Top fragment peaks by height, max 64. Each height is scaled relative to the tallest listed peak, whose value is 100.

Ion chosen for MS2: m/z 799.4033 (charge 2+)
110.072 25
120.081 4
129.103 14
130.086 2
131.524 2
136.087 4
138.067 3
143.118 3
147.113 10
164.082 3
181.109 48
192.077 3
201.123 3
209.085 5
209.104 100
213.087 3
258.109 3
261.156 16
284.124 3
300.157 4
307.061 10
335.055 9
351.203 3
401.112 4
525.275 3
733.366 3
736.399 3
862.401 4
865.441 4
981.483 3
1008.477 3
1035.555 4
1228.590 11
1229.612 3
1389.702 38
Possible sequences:
  HAPDAAAVEQTFVNK | 90%
PTMs: none | Calculated monoisotopic mass: 1596.7896 Da | Precursor error: +1.5 ppm | Bonds covered: 6 of 14 | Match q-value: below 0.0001 | Observed mass: 1596.792 Da | Stretches of unproven order: H1-A2, P3-A6, A7-V8, Q10-V13
Fragment matches:
147.113: y1+
261.156: y2+
736.399: y6+
865.441: y7+
1035.555: y9+
1389.702: y13+
209.104: b2+
733.366: b8+
862.401: b9+
129.103: y1-H2O+
130.086: y1-NH3+
181.109: a2+
213.087: internal PD
258.109: internal EQ
284.124: internal APD
300.157: internal AVE
110.072: imm(H)
120.081: imm(F)

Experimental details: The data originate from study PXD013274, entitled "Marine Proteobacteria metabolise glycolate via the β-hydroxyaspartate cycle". Derived from Paracoccus denitrificans PD1222. Conditions of this sample: strain: PD1222; material: cells; time: mid-exponential phase; extract: SDS lysate, tryptic peptides (SP3). The peptides result from digestion with trypsin. Spectra from Q Exactive.